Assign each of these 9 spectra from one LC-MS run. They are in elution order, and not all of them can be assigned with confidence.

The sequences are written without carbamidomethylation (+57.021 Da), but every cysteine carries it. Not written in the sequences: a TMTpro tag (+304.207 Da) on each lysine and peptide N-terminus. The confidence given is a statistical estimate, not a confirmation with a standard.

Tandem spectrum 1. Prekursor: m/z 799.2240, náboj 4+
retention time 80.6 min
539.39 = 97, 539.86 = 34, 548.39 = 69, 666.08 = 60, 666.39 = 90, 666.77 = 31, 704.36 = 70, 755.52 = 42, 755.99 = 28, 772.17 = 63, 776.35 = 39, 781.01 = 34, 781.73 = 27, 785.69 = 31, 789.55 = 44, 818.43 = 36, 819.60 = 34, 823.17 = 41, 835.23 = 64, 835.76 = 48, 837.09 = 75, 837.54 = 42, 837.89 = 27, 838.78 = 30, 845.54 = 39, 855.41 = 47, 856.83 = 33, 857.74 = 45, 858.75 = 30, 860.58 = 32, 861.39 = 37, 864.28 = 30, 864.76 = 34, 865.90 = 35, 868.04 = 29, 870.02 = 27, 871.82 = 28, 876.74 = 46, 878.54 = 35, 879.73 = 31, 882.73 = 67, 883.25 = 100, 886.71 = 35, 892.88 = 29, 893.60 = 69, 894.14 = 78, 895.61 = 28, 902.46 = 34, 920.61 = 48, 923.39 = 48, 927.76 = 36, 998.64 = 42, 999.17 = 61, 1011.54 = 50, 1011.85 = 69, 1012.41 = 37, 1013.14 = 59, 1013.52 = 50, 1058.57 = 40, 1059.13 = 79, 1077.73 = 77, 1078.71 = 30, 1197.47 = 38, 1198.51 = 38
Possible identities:
#1 ELDNFCNPIIYKPKPK isolated at M+1: high
Bond coverage: 6 of 15 | Measured neutral mass: 3192.867 Da (M+1 peak) | Order not fixed by the main ion series: E1-N4, C6-N7, P8-Y11, P13-K14, P15-K16
Fragment ions: 548.39 -> y2; 704.36 -> b9++ or y10+++; 755.99 -> y5++; 776.35 -> b4; 895.61 -> a5; 923.39 -> b5; 998.64 -> y9++; 1058.57 -> b12++; 1077.73 -> y4; 1078.71 -> y4 M+1; 1197.47 -> b7

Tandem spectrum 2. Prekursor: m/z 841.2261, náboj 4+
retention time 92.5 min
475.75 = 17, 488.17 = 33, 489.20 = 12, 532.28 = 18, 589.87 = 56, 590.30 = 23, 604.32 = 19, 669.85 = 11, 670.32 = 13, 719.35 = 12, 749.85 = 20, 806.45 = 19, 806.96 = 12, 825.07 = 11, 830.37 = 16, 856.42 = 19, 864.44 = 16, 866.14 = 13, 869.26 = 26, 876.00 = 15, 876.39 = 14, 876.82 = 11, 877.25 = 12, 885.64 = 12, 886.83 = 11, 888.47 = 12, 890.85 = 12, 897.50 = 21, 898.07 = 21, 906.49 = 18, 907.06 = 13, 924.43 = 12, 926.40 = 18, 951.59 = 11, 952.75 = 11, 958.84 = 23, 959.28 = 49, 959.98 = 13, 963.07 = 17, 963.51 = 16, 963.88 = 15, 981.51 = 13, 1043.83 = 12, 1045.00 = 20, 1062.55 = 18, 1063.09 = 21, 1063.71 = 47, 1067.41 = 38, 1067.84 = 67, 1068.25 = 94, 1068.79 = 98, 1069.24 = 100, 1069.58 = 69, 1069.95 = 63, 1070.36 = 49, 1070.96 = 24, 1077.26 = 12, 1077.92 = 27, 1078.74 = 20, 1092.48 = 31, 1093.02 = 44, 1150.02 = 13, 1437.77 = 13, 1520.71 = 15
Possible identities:
#1 KNVLDCCISLLTESSLKPTDR: very high
Bond coverage: 9 of 20 | Measured neutral mass: 3360.875 Da | Order not fixed by the main ion series: K1-V3, S9-L10, T12-E13, S14-K17, P18-R21
Fragment ions: 475.75 -> b3++; 488.17 -> y4; 489.20 -> y4 M+1; 532.28 -> b4++; 589.87 -> b5++; 604.32 -> y8++; 719.35 -> y10++; 749.85 -> b7++; 806.45 -> b8++; 876.00 -> y13++ or y20+++; 897.50 -> b10-H2O++; 906.49 -> b10++; 959.28 -> b17+++; 963.07 -> b11++; 1063.71 -> b4; 1069.24 -> b13-H2O++; 1093.02 -> y16++; 1150.02 -> y17++; 1437.77 -> y10 or b17++

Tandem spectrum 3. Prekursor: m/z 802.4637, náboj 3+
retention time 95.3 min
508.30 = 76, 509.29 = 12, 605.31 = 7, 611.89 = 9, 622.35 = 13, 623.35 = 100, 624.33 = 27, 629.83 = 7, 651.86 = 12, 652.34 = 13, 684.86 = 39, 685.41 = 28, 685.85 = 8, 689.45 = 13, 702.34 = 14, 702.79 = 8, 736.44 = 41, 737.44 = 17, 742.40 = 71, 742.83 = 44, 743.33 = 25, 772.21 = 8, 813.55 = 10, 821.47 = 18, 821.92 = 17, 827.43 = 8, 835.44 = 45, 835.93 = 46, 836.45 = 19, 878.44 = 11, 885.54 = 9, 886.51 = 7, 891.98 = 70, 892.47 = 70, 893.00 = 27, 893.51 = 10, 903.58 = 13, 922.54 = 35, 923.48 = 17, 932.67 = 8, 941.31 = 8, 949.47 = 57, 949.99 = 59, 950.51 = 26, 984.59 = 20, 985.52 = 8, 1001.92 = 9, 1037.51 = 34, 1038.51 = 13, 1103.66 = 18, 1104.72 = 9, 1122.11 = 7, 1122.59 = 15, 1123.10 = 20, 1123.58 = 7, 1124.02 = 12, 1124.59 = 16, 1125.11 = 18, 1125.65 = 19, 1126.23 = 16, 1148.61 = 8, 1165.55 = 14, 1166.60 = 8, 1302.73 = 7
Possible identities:
#1 VVSVLTVTHQDWLN(+0.98)GK: very high
Bond coverage: 10 of 15 | Measured neutral mass: 2404.369 Da | Order not fixed by the main ion series: V1-V4, L5-T6, G15-K16
Fragment ions: 508.30 -> y2; 509.29 -> y2 M+1; 605.31 -> y3-H2O; 611.89 -> b9-H2O++; 623.35 -> y3; 624.33 -> y3 M+1; 652.34 -> y8++; 684.86 -> b10++; 689.45 -> b4; 702.34 -> y9++; 736.44 -> y4; 737.44 -> y4 M+1; 742.40 -> b11++; 835.93 -> b12++; 885.54 -> b6-H2O; 892.47 -> b13++; 903.58 -> b6; 922.54 -> y5; 923.48 -> y5 M+1; 949.99 -> b14++; 984.59 -> b7-H2O; 985.52 -> b7-H2O M+1; 1037.51 -> y6; 1038.51 -> y6 M+1; 1103.66 -> b8; 1104.72 -> b8 M+1; 1148.61 -> y7-NH3; 1165.55 -> y7; 1166.60 -> y7 M+1; 1302.73 -> y8

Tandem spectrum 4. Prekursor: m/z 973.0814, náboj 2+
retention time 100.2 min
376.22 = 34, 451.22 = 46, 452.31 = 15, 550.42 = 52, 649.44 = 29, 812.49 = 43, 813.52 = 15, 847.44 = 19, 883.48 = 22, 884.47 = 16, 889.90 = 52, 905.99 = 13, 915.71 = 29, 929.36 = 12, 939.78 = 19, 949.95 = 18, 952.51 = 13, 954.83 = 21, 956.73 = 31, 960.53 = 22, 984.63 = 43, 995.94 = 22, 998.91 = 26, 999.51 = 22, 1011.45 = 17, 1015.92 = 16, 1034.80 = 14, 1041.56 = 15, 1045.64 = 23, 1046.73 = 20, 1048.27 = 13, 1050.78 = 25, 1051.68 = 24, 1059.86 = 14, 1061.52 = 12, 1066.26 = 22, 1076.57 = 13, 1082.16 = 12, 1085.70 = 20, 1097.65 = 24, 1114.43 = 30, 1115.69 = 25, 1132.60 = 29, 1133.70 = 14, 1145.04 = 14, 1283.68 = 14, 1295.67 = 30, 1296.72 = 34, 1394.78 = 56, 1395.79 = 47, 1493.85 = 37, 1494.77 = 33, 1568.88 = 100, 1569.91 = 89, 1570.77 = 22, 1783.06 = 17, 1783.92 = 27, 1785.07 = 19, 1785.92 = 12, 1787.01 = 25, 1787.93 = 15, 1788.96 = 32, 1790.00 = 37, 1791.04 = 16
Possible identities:
#1 APSTWLTAYVVK isolated at M+1: very high
Bond coverage: 9 of 11 | Measured neutral mass: 1944.148 Da (M+1 peak) | Order not fixed by the main ion series: P2-T4
Fragment ions: 376.22 -> b1; 451.22 -> y1; 452.31 -> y1 M+1; 550.42 -> y2; 649.44 -> y3; 812.49 -> y4; 813.52 -> y4 M+1; 847.44 -> b5; 883.48 -> y5; 884.47 -> y5 M+1; 960.53 -> b6; 984.63 -> y6; 1061.52 -> b7; 1097.65 -> y7; 1132.60 -> b8; 1133.70 -> b8 M+1; 1283.68 -> y8; 1295.67 -> b9; 1394.78 -> b10; 1395.79 -> b10 M+1; 1493.85 -> b11; 1494.77 -> b11 M+1; 1568.88 -> y11; 1569.91 -> y11 M+1

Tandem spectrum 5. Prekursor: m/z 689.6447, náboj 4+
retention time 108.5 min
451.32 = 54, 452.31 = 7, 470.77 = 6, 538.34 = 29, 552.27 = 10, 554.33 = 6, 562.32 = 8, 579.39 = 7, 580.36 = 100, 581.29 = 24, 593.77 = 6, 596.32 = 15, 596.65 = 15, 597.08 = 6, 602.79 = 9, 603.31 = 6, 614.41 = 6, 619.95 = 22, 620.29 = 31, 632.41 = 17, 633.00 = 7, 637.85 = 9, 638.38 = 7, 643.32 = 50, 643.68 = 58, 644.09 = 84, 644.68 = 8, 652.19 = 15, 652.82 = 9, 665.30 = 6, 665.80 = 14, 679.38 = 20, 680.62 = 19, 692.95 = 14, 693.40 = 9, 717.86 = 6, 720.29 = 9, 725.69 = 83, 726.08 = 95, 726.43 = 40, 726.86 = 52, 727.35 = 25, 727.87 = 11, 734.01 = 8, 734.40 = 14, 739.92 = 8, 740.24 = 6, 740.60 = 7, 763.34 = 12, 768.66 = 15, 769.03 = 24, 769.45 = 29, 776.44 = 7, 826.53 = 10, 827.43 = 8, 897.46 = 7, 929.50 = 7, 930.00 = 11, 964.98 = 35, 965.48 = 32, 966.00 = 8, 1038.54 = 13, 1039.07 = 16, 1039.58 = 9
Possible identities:
#1 EQLKGVM(+15.99)DNFAAFVEK isolated at M+1: very high
Bond coverage: 9 of 15 | Measured neutral mass: 2754.550 Da (M+1 peak) | Order not fixed by the main ion series: E1-Q2, L3-K4, G5-V6, M7-D8, N9-A11
Fragment ions: 451.32 -> y1; 452.31 -> y1 M+1; 554.33 -> b4++; 562.32 -> b2; 580.36 -> y2; 581.29 -> y2 M+1; 632.41 -> b6++; 679.38 -> y3; 763.34 -> b8++; 826.53 -> y4; 897.46 -> y5; 930.00 -> b11++; 964.98 -> b12++; 1038.54 -> b13++

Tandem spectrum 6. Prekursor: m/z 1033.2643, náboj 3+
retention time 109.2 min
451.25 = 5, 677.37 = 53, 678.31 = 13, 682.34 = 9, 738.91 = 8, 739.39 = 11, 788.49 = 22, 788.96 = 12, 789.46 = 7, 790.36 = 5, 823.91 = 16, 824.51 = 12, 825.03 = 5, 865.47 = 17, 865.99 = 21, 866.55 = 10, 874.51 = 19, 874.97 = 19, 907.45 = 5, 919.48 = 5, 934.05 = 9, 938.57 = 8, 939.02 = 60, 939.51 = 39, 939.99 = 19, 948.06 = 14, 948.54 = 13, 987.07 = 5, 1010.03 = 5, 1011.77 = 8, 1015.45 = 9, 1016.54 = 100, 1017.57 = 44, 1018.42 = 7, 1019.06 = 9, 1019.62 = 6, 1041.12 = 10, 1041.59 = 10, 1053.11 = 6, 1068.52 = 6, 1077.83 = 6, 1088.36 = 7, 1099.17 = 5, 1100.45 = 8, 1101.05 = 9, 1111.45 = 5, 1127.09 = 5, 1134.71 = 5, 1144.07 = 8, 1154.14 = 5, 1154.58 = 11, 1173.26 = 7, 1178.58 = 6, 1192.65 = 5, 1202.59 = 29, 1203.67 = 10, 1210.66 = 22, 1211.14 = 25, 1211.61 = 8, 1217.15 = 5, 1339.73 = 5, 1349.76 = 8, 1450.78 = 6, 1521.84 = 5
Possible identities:
#1 DKPM(+15.99)GPLLVATFWPELPEK isolated at M+1: very high
Bond coverage: 11 of 18 | Measured neutral mass: 3096.771 Da (M+1 peak) | Order not fixed by the main ion series: D1-L7, P17-E18
Fragment ions: 451.25 -> y1; 677.37 -> y3; 678.31 -> y3 M+1; 682.34 -> b7++; 739.39 -> b8++; 788.49 -> b9++; 823.91 -> b10++; 865.47 -> b11-H2O++; 874.97 -> b11++; 919.48 -> y5; 939.02 -> b12-H2O++; 948.06 -> b12++; 1016.54 -> y6; 1017.57 -> y6 M+1; 1041.12 -> b13++; 1154.58 -> b15++; 1202.59 -> y7; 1203.67 -> y7 M+1; 1211.14 -> b16++; 1349.76 -> y8; 1450.78 -> y9; 1521.84 -> y10

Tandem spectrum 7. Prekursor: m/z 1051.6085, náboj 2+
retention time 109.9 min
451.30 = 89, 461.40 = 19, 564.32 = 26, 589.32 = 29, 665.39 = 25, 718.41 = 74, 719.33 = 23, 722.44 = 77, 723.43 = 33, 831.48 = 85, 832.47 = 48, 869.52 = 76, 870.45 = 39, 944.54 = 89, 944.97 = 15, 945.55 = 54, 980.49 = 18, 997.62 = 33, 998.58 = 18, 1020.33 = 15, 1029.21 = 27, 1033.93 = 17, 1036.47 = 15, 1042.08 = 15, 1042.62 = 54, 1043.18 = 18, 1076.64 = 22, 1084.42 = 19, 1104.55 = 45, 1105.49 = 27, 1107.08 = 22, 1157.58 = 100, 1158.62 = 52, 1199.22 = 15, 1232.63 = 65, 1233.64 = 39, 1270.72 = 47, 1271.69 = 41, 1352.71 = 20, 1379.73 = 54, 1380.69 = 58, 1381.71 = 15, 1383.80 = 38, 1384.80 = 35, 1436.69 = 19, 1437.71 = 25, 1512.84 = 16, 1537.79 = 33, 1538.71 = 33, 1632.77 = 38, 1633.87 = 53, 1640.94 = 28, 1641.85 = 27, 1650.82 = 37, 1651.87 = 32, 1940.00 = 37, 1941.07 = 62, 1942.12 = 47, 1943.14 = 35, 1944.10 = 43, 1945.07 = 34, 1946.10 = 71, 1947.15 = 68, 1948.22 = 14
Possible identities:
#1 GVQELLCQFGTLK isolated at M+1: very high
Bond coverage: 11 of 12 | Measured neutral mass: 2101.202 Da (M+1 peak) | Order not fixed by the main ion series: G1-V2
Fragment ions: 451.30 -> y1; 461.40 -> b2; 564.32 -> y2; 589.32 -> b3; 665.39 -> y3; 718.41 -> b4; 719.33 -> b4 M+1; 722.44 -> y4; 723.43 -> y4 M+1; 831.48 -> b5; 832.47 -> b5 M+1; 869.52 -> y5; 870.45 -> y5 M+1; 944.54 -> b6; 980.49 -> y6-NH3; 997.62 -> y6; 998.58 -> y6 M+1; 1042.08 -> prec-H2O++; 1076.64 -> a7; 1104.55 -> b7; 1105.49 -> b7 M+1; 1157.58 -> y7; 1158.62 -> y7 M+1; 1232.63 -> b8; 1233.64 -> b8 M+1; 1270.72 -> y8; 1271.69 -> y8 M+1; 1379.73 -> b9; 1383.80 -> y9; 1384.80 -> y9 M+1; 1436.69 -> b10; 1512.84 -> y10; 1537.79 -> b11; 1538.71 -> b11 M+1; 1633.87 -> b12-NH3; 1640.94 -> y11; 1641.85 -> y11 M+1; 1650.82 -> b12; 1651.87 -> b12 M+1

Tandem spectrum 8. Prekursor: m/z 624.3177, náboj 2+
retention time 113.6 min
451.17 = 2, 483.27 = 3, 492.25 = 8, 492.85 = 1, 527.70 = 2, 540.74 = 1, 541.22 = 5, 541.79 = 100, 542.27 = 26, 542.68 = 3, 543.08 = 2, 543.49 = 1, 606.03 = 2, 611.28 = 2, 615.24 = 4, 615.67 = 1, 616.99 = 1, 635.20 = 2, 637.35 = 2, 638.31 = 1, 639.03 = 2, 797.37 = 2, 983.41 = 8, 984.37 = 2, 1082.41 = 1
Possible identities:
#1 FGQCWVF: high
Bond coverage: 3 of 6 | Measured neutral mass: 1246.621 Da | Order not fixed by the main ion series: F1-Q3, V6-F7
Fragment ions: 451.17 -> y3; 492.25 -> b2-NH3; 615.24 -> prec-H2O++; 637.35 -> b3; 638.31 -> b3 M+1; 797.37 -> b4; 983.41 -> b5; 984.37 -> b5 M+1

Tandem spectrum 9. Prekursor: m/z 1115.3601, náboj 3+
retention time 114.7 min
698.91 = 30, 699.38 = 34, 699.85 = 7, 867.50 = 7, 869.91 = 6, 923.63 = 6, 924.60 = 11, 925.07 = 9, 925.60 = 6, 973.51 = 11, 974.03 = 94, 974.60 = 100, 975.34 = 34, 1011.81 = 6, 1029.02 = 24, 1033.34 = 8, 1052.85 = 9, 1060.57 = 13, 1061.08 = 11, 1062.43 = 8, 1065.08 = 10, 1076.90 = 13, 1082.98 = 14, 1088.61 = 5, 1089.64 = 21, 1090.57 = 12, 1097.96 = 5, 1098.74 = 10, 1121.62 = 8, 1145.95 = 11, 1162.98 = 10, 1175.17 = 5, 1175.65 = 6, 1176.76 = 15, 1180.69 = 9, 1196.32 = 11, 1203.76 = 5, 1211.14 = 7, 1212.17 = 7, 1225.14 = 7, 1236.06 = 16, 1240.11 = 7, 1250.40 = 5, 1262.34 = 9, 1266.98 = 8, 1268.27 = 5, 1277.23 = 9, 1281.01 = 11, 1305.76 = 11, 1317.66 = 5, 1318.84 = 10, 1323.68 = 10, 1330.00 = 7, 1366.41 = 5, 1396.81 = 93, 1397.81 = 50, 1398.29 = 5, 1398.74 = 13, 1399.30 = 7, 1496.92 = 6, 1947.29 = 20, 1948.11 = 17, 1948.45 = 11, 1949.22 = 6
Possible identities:
#1 IKEILITAGGENVPPIPVETLVK isolated at M+1: moderate
#2 IKEILITAGGEN(+0.98)VPPIPVETLVK: very low
A deamidated peptide is hard to tell from a heavier isotope of the unmodified one.
Measured neutral mass: 3343.058 Da (M+1 peak)
Fragment ions for the leading candidate: 699.38 -> y10++; 867.50 -> b11++; 869.91 -> y13++; 924.60 -> b12++; 974.03 -> b13++; 1060.57 -> y18-H2O++; 1089.64 -> y7; 1090.57 -> y7 M+1; 1318.84 -> b6; 1396.81 -> y10; 1397.81 -> y10 M+1; 1947.29 -> b13; 1948.11 -> b13 M+1

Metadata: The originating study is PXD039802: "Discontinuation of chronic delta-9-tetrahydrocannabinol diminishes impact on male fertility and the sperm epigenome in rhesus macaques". The biological source of the sample is Macaca mulatta. The sample: run type: fraction series; material: seminal fluid; mixed conditions: pre-THC, moderate THC, heavy THC and post-discontinuation samples plus pooled reference. Digestion enzyme: trypsin. Acquisition instrument: Orbitrap Fusion. Fragment tolerance: 0.5 m/z.